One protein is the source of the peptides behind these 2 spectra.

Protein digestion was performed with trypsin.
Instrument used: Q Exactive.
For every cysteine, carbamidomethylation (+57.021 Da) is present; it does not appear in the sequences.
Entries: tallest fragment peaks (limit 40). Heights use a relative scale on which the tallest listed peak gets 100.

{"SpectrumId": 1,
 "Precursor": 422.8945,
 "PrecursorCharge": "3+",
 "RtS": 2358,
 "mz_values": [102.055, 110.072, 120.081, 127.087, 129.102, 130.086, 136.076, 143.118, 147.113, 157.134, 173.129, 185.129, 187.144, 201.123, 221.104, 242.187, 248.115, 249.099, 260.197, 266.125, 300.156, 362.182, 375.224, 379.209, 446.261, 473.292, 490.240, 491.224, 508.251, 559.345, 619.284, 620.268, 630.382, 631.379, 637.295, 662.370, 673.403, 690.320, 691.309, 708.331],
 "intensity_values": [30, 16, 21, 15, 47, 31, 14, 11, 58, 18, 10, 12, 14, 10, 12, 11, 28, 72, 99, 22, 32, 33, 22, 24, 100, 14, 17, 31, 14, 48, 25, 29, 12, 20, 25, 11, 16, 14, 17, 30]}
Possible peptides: {"QHIEEAIADLK": "99%"}
Marked peaks:
102.055 → imm E
110.072 → imm H
129.102 → y1-H2O
130.086 → y1-NH3
147.113 → y1
157.134 → int(AI-CO)
185.129 → int(AI)
242.187 → y2-H2O
248.115 → b2-H2O
249.099 → b2-NH3
260.197 → y2
266.125 → b2
300.156 → int(IAD)
362.182 → b3-NH3
375.224 → y3
379.209 → b3
446.261 → y4
490.240 → b4-H2O
491.224 → b4-NH3
508.251 → b4
559.345 → y5
619.284 → b5-H2O
620.268 → b5-NH3
630.382 → y6
637.295 → b5
690.320 → b6-H2O
691.309 → b6-NH3
708.331 → b6

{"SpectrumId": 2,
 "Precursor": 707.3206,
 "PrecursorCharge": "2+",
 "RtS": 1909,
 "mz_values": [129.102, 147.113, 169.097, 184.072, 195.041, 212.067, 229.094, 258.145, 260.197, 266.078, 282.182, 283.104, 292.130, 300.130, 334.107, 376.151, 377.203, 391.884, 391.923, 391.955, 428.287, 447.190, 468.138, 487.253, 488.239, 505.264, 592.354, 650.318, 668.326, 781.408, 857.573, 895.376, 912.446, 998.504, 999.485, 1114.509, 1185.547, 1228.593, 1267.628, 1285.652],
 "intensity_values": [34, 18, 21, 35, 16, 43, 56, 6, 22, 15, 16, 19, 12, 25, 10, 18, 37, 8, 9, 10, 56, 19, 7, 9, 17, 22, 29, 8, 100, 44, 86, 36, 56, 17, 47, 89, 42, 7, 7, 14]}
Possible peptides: {"NNADSMIYQTEK": "99%"}
Marked peaks:
129.102 → y1-H2O
147.113 → y1
212.067 → b2-NH3
229.094 → b2
258.145 → y2-H2O
283.104 → b3-NH3
292.130 → int(YQ)
300.130 → b3
334.107 → int(DSM)
377.203 → y3
447.190 → int(DSMI)
487.253 → y4-H2O
488.239 → y4-NH3
505.264 → y4
650.318 → y5-H2O
668.326 → y5
781.408 → y6
912.446 → y7
999.485 → y8
1114.509 → y9
1185.547 → y10

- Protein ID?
  Chaperone protein DnaK (dnaK, A0A0B7GVT9, Treponema phagedenis).

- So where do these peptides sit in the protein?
  NNADSMIYQTEK (531-542), QHIEEAIADLK (557-567).

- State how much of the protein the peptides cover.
  Coverage 4% (23/637 residues).